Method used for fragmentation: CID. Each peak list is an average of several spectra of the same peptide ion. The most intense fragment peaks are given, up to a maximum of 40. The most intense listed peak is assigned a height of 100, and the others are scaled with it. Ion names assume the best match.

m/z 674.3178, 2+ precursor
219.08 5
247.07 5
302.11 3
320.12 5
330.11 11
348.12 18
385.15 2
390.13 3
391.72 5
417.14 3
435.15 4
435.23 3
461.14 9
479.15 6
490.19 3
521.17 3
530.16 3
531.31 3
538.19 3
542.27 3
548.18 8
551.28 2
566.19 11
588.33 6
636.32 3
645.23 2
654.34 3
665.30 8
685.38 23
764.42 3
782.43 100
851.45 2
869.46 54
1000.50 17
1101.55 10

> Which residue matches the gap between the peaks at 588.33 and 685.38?
The peaks are 97.05 apart, matching proline (P) with residue mass 97.05.

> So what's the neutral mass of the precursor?
Using (m/z − 1.00728) × 2, the mass is 1346.621 Da.

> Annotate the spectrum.
531.31: y5
588.33: y6
685.38: y7
782.43: y8
391.72: y8^2
869.46: y9
435.23: y9^2
1000.50: y10
1101.55: y11
551.28: y11^2
247.07: b2
348.12: b3
479.15: b4
566.19: b5
764.42: y8-H2O
851.45: y9-H2O
542.27: y11-H2O^2
330.11: b3-H2O
461.14: b4-H2O
548.18: b5-H2O
645.23: b6-H2O
219.08: a2
320.12: a3
538.19: a5
665.30: p-H2O^2

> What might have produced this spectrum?
DMTMSPPGPSTVK
How sure: firm